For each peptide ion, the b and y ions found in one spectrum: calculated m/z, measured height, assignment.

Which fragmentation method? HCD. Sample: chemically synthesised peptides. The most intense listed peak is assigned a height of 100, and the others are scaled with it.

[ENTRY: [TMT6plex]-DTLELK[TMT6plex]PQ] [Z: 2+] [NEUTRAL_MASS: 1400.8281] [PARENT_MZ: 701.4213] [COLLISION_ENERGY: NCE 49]
147.076 : 18 [y1]
244.129 : 39 [y2]
345.197 : 79 [b1]
446.245 : 74 [b2]
559.329 : 50 [b3]
579.860 : 3 [b6^2]
601.387 : 6 [y3]
688.371 : 100 [b4]
801.456 : 14 [b5]

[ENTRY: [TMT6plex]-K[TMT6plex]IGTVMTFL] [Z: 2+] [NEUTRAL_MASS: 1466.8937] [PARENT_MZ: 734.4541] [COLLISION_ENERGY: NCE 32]
279.170 : 14 [y2]
380.218 : 2 [y3]
429.794 : 14 [b4^2]
479.328 : 40 [b5^2]
511.258 : 1 [y4]
544.849 : 64 [b6^2]
587.428 : 6 [b1]
595.373 : 100 [b7^2]
668.907 : 32 [b8^2]
700.512 : 2 [b2]
757.534 : 1 [b3]
858.581 : 4 [b4]
957.650 : 7 [b5]
1088.690 : 8 [b6]
1189.738 : 5 [b7]

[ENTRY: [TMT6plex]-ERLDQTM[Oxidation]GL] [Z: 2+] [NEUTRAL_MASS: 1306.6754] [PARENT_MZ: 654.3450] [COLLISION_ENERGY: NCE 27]
189.123 : 9 [y2]
336.159 : 24 [y3]
359.213 : 13 [b1]
372.216 : 97 [b4^2]
436.245 : 18 [b5^2]
437.206 : 10 [y4]
560.287 : 94 [b7^2]
565.265 : 48 [y5]
588.798 : 49 [b8^2]
743.425 : 100 [b4]
871.484 : 7 [b5]
972.531 : 10 [b6]

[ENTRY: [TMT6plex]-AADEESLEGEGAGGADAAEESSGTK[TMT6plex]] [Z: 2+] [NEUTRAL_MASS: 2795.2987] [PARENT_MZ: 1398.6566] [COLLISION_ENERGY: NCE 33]
301.207 : 23 [b1]
372.244 : 18 [b2]
376.276 : 38 [y1]
477.323 : 14 [y2]
487.271 : 100 [b3]
534.345 : 33 [y3]
616.314 : 38 [b4]
621.377 : 32 [y4]
708.409 : 47 [y5]
745.357 : 49 [b5]
832.389 : 49 [b6]
837.452 : 36 [y6]
945.473 : 45 [b7]
966.494 : 34 [y7]
1037.531 : 27 [y8]
1074.515 : 66 [b8]
1108.568 : 81 [y9]
1131.537 : 20 [b9]
1223.595 : 13 [y10]
1260.579 : 52 [b10]
1294.632 : 13 [y11]
1317.601 : 15 [b11]
1351.654 : 13 [y12]
1388.638 : 24 [b12]
1408.675 : 26 [y13]
1445.659 : 11 [b13]
1536.734 : 36 [y15]
1688.745 : 23 [b16]
1722.798 : 22 [y17]

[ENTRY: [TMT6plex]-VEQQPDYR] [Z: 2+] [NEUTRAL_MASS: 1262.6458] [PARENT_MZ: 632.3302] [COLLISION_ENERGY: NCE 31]
175.119 : 6 [y1]
329.239 : 5 [b1]
338.182 : 100 [y2]
458.281 : 6 [b2]
550.262 : 2 [y4]
586.340 : 5 [b3]
714.398 : 15 [b4]
806.379 : 3 [y6]
926.478 : 78 [b6]
935.422 : 6 [y7]
1089.541 : 3 [b7]